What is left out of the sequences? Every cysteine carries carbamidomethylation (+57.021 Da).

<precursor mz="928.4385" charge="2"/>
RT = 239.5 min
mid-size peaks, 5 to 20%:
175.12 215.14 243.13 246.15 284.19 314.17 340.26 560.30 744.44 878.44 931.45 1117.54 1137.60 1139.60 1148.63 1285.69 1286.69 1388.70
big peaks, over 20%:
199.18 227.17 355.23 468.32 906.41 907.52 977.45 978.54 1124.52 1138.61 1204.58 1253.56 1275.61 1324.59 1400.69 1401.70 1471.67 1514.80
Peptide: ELAAFAQ[+0.9840]FASDLDEATR
Match confidence: very high
Taxon: Pseudomonas putida
Measured neutral mass: 1854.862 Da
Ions assigned: 1124.52 is y10, 1324.59 is y12, 977.45 is y9, 906.41 is y8, 1253.56 is y11, 1471.67 is y13, 314.17 is b3, 175.12 is y1, 215.14 is a2, 243.13 is b2

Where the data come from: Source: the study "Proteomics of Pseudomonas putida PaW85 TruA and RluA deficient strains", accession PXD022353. The sample analysed here came from Pseudomonas putida KT2440. Conditions of this sample: strain: PaW85 (KT2440 isogenic); material: whole cells; genotype: truA deletion; medium: M9 glucose + casamino acids; time: mid-log phase. For digestion, trypsin was used. MS instrument: LTQ Orbitrap XL.